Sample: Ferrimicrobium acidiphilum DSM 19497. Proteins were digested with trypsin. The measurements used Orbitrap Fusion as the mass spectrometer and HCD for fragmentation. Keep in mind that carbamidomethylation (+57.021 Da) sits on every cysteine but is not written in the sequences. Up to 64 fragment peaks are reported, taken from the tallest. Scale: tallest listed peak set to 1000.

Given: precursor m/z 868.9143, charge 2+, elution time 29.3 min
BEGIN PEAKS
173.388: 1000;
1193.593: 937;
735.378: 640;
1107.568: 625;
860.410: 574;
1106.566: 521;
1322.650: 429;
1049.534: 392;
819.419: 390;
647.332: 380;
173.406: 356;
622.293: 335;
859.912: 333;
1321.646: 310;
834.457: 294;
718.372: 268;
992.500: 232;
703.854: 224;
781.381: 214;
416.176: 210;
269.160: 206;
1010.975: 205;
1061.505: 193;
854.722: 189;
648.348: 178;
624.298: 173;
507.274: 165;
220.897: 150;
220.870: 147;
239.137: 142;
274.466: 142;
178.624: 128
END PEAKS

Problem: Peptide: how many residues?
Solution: Number of residues: 17.

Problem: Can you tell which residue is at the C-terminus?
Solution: R, that is, arginine.

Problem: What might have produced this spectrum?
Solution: {"TGQEQSGGSAVLDQFGR": "99%"}

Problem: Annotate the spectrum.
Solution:
b4 416.176
y4 507.274
y5 622.293
y6 735.378
y7 834.457
prec-H2O 2+ 859.912
prec-NH3 2+ 860.410
y9 992.500
y10 1049.534
y11 1106.566
y11 isotope 1107.568
y12 1193.593
y13 1321.646
y13 isotope 1322.650

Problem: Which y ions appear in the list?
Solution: y4, y5, y6, y7, y9, y10, y11, y12 and y13.

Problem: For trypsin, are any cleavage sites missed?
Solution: Zero.

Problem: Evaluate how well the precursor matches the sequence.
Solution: The calculated m/z is 868.9135, so the error is +0.9 ppm.

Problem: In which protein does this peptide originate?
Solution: ATP-dependent Clp protease ATP-binding subunit ClpC1 (clpC1, A0A0D8FUM5), residues 172 to 188.